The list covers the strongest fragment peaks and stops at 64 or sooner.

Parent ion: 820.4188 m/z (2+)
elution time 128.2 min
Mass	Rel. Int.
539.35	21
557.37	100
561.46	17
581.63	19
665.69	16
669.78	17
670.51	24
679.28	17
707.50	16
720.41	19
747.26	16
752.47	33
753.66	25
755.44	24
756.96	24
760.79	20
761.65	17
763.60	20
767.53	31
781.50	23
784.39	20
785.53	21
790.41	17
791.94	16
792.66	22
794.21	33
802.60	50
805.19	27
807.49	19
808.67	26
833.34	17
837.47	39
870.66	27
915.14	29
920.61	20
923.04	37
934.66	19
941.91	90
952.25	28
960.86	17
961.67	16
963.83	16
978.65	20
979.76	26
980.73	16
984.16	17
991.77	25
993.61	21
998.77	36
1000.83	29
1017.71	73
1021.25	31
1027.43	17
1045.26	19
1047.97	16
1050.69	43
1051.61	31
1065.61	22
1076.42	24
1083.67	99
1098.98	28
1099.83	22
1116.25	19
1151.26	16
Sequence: [Gln->pyro-Glu]-QSTSGIYSYLPLATR (prob. 90%)
Chemical formula: C74H114N18O24
Theoretical neutral mass: 1638.8253 Da
Backbone bonds with an ion: 4 of 14
Source protein: Proline--tRNA ligase (proS, A6QGG3)
Species: Staphylococcus aureus
Residues the ladder does not order: Q1-I6, L10-R15
Assignments:
539.35  b6-18
557.37  y5 or b6
670.51  y6
720.41  b7
790.41  b8-17
807.49  b8
920.61  y8
1065.61  b10-18 or y9-18
1083.67  y9

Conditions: Sample source (organism): Staphylococcus aureus subsp. aureus str. Newman. Conditions of this sample: strain: Newman; material: cells; medium: chemically defined medium without methionine; treatment: methionine addition after methionine deprivation; dose: 10 mM methionine; time: 240 min after methionine addition; method: Orbitrap Elite, label-free. The protein sample was treated with trypsin for digestion. Fragmentation type: CID. Low-resolution MS/MS; allow 0.5 m/z on fragment masses.